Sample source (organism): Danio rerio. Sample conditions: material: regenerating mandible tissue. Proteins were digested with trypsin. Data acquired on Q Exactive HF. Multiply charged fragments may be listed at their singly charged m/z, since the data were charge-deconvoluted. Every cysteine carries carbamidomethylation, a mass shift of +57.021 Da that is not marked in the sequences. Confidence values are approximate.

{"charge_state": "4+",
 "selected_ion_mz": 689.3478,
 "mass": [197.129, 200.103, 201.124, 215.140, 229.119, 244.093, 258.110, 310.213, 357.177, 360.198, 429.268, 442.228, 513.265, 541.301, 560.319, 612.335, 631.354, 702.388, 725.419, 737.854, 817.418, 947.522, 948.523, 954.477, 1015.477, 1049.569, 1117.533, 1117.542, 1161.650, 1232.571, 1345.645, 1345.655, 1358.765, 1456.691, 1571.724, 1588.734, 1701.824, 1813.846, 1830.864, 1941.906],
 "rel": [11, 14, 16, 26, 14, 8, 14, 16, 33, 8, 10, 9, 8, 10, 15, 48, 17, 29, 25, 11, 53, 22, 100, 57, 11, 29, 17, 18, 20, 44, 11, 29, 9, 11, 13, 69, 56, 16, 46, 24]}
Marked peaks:
200.103  internal-AQ
201.124  a2
229.119  b2
244.093  internal-NE
258.110  internal-EQ
357.177  b3
360.198  y3
442.228  internal-EQIA
541.301  b5
560.319  y5
612.335  b6
631.354  y6
702.388  y7
725.419  b7
737.854  y13(2+)
817.418  y8
954.477  y9
1015.477  y18(2+)
1117.542  y10
1232.571  y11
1345.645  y12
1456.691  y13-18
1571.724  y14-17
1588.734  y14
1701.824  y15
1813.846  y16-17
1830.864  y16
1941.906  y17-17
Top hit: VEQIAAIAQELNELDYHDAATVNAR
Reliability: confident
Modifications: none
Elemental formula: C118H188N34O42
Calculated mass: 2753.3620 Da
Error: +0.0 ppm
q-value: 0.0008
Neutral mass: 2753.362 Da
Order not shown by the fragments: V1-E2, I4-A5, A8-Q9, T21-V22, N23-R25